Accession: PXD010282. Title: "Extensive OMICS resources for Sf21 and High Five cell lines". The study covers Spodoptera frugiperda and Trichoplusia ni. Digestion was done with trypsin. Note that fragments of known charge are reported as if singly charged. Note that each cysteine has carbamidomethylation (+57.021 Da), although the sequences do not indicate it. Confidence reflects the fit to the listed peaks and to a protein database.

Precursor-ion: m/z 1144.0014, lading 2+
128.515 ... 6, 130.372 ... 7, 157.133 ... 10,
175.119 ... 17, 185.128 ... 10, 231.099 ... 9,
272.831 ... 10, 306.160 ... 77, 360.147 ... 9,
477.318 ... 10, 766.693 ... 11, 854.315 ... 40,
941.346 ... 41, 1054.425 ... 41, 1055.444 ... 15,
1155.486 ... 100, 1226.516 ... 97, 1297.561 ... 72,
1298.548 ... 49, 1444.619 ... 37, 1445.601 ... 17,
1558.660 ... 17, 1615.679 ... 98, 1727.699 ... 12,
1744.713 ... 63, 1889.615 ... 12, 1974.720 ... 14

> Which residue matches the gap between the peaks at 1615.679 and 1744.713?
Gap 129.034: glutamate (E), residue mass 129.043.

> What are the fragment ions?
mz,ion
175.119,y(1)
306.160,y(2)
854.315,y(7)
941.346,y(8)
1054.425,y(9)
1155.486,y(10)
1226.516,y(11)
1297.561,y(12)
1444.619,y(13)
1558.660,y(14)
1615.679,y(15)
1744.713,y(16)
185.128,b(2)
1727.699,y(16)-NH3
157.133,a(2)
231.099,int(TE)

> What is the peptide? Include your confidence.
1) ALQTEEGNFAATLSGCESDMR (99%)

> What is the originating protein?
Geranylgeranyl transferase type-1 subunit beta (SFRICE_022715, A0A2H1VLZ2, Spodoptera frugiperda), residues 140 to 160 (shared; other genes: 2).

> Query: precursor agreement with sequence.
That is an error of -0.4 ppm, since the calculated m/z is 1144.0019.

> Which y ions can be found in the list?
y1, y2, y7, y8, y9, y10, y11, y12, y13, y14, y15 and y16.

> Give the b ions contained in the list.
b2.